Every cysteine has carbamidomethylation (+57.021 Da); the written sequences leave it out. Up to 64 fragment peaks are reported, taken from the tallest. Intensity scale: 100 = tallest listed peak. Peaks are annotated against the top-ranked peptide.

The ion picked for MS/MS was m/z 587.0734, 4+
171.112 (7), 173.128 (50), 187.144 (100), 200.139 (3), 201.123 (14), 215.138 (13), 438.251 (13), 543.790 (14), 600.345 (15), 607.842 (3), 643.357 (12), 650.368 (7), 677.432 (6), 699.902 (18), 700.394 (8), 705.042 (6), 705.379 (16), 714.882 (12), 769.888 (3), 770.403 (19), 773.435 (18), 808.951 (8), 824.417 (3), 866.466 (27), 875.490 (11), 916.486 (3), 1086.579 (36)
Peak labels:
- a2, 187.144
- y10, 1086.579
- y16 2+, 866.466
- y14 2+, 773.435
- y13 2+, 699.902
- y2-NH3, 201.123
- y10 2+, 543.790
- b2, 215.138
- y8 2+, 438.251
- y12 2+, 643.357
- y8, 875.490
- y15 2+, 808.951
- internal AV, 171.112
- y11 2+, 607.842
- y2-H2O, 200.139
Sequences that fit: {"TLQTAVDAFLAKPNDETLKAAK": "90%"}
Modifications: none | Chemical formula: C104H173N27O34 | Calculated monoisotopic mass: 2344.2638 Da | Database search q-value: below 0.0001 | Organism: Pseudomonas putida | Neutral mass: 2344.264 Da | Order not shown by the fragments: T1-L2, Q3-V6, P13-N14, D15-K22

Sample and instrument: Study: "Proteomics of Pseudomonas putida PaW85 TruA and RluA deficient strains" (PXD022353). The specimen is from Pseudomonas putida KT2440. The sample: strain: PaW85 (KT2440 isogenic); material: whole cells; genotype: rluA deletion; medium: M9 glucose + casamino acids; time: mid-log phase. Proteins were digested with trypsin. The measurements were made on LTQ Orbitrap XL.